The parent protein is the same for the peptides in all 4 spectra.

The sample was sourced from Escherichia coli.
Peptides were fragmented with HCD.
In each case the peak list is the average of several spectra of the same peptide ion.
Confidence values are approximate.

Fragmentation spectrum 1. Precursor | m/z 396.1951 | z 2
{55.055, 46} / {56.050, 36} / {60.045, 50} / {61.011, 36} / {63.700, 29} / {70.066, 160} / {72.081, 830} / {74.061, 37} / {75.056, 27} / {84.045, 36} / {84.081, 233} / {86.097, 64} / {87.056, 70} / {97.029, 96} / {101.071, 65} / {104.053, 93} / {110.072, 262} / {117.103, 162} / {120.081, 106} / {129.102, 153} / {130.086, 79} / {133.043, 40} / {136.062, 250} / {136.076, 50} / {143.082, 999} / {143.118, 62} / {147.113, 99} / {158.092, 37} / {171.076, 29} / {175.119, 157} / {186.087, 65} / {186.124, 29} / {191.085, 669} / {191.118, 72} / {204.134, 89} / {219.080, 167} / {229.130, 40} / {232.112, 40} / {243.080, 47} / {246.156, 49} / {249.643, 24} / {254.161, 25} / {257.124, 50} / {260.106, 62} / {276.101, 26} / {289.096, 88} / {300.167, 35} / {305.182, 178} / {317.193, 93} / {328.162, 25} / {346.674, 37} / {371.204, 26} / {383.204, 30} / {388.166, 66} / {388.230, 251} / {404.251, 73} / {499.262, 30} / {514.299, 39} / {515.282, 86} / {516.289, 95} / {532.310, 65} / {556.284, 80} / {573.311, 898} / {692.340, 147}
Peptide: SMGQAAAR
Confidence: very strong, 99%
Labelled peaks: 60.045 a1; 84.045 immonium Q-NH3; 101.071 immonium Q; 104.053 immonium M; 158.092 y1-NH3; 175.119 y1; 191.085 a2; 219.080 b2; 229.130 y2-NH3; 246.156 y2; 257.124 int(GQA); 276.101 b3; 300.167 y3-NH3; 317.193 y3; 328.162 int(GQAA); 371.204 y4-NH3; 388.166 int(MGQA); 388.230 y4; 499.262 y5-NH3; 516.289 y5; 556.284 y6-NH3; 573.311 y6

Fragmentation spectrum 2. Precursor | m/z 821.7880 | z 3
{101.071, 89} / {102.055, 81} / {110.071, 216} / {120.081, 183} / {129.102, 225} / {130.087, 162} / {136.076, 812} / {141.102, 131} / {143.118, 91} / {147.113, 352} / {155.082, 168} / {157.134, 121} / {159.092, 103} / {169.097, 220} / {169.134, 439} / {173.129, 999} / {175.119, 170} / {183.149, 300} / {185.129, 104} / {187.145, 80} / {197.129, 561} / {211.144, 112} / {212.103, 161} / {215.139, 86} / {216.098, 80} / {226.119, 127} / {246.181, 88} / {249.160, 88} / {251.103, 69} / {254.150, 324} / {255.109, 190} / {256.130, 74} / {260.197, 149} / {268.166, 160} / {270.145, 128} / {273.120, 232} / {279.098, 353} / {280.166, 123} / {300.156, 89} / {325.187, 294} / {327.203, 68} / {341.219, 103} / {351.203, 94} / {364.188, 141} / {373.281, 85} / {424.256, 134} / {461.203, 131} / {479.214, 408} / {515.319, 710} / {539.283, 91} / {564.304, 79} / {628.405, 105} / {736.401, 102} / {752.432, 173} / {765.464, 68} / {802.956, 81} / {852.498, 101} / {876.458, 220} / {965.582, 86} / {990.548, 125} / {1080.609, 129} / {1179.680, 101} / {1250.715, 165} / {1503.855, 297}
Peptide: SLYDIAPVTPGVAVDLSHIPTAVK
Confidence: very strong, 99%
Labelled peaks: 110.071 immonium H; 129.102 y1-H2O; 130.087 y1-NH3; 136.076 immonium Y; 141.102 int(AP-CO); 147.113 y1; 155.082 int(PG); 157.134 int(IA-CO); 169.097 int(AP); 169.134 int(PV-CO); 173.129 a2; 183.149 int(IP-CO); 185.129 int(IA); 197.129 int(PV); 211.144 int(IP); 246.181 y2; 249.160 y5-H2O++; 251.103 int(YD-CO); 254.150 int(PGV); 256.130 int(TPG); 268.166 int(APV); 270.145 int(PTA); 279.098 int(YD); 300.156 int(DIA); 325.187 int(PGVA); 327.203 int(GVAV); 364.188 b3; 424.256 int(PGVAV); 461.203 b4-H2O; 479.214 b4; 515.319 y5; 539.283 int(PGVAVD); 628.405 y6; 752.432 y15++; 765.464 y7; 802.956 y16++; 852.498 y8; 965.582 y9; 1080.609 y10; 1179.680 y11; 1250.715 y12; 1503.855 y15

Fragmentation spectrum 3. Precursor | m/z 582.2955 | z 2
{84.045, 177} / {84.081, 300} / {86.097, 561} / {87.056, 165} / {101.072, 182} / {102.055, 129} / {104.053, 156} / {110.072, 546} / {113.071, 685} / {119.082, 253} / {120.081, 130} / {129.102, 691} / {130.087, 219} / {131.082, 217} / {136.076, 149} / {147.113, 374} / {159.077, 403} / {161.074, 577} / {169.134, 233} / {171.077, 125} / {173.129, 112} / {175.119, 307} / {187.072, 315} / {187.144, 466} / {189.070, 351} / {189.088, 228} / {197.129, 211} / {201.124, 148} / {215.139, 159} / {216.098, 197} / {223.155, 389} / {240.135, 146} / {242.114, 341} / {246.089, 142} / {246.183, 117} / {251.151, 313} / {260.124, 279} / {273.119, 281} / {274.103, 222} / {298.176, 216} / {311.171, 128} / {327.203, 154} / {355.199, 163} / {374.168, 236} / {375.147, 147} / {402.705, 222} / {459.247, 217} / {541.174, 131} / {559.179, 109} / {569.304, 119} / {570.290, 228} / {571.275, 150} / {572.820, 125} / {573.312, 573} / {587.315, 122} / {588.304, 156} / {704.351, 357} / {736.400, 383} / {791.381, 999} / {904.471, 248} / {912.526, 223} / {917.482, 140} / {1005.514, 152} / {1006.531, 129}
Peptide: SATLSMGQAAAR
Confidence: very strong, 99%
Labelled peaks: 84.045 immonium Q-NH3; 86.097 immonium L/I; 101.072 immonium Q; 104.053 immonium M; 131.082 a2; 159.077 b2; 175.119 y1; 242.114 b3-H2O; 260.124 b3; 355.199 b4-H2O; 573.312 y6; 704.351 y7; 791.381 y8; 904.471 y9; 1005.514 y10; 1006.531 y10 iso1

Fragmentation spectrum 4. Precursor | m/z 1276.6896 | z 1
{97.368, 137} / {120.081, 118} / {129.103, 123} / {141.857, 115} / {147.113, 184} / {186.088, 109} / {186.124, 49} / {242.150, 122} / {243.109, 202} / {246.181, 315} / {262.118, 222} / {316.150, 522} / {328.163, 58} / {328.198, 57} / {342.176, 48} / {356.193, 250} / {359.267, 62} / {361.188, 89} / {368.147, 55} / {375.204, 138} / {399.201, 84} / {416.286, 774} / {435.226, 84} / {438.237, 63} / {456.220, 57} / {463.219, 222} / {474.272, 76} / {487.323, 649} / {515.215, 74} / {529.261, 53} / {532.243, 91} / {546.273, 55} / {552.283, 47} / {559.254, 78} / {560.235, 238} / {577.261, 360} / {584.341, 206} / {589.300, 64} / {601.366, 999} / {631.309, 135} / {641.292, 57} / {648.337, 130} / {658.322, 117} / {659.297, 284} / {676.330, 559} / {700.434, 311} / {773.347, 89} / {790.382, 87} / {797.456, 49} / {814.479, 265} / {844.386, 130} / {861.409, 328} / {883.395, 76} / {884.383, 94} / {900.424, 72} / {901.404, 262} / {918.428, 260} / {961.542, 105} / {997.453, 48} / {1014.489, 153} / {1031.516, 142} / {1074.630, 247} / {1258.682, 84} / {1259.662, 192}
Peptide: SDLFNVNAGIVK
Confidence: very strong, 99%
Labelled peaks: 120.081 immonium F; 129.103 y1-H2O; 147.113 y1; 186.088 int(NA); 242.150 int(AGI); 243.109 int(NAG); 246.181 y2; 262.118 int(FN); 316.150 b3; 328.163 int(NVN); 342.176 int(VNAG); 356.193 int(NAGI); 359.267 y3; 361.188 int(FNV); 375.204 int(LFN); 399.201 int(NVNA); 416.286 y4; 435.226 a4; 463.219 b4; 474.272 int(LFNV); 487.323 y5; 577.261 b5; 584.341 y6-NH3; 601.366 y6; 648.337 a6; 658.322 b6-H2O; 659.297 b6-NH3; 676.330 b6; 700.434 y7; 773.347 b7-NH3; 797.456 y8-NH3; 814.479 y8; 844.386 b8-NH3; 861.409 b8; 900.424 b9-H2O; 901.404 b9-NH3; 918.428 b9; 961.542 y9; 1014.489 b10-NH3; 1031.516 b10; 1074.630 y10; 1258.682 parent-H2O; 1259.662 parent-NH3

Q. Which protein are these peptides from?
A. Malate dehydrogenase (mdh, P61889).

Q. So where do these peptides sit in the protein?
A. SLYDIAPVTPGVAVDLSHIPTAVK (31-54), SDLFNVNAGIVK (88-99), SATLSMGQAAAR (222-233), SMGQAAAR (226-233).

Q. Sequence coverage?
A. 48 of 312 residues covered (15%).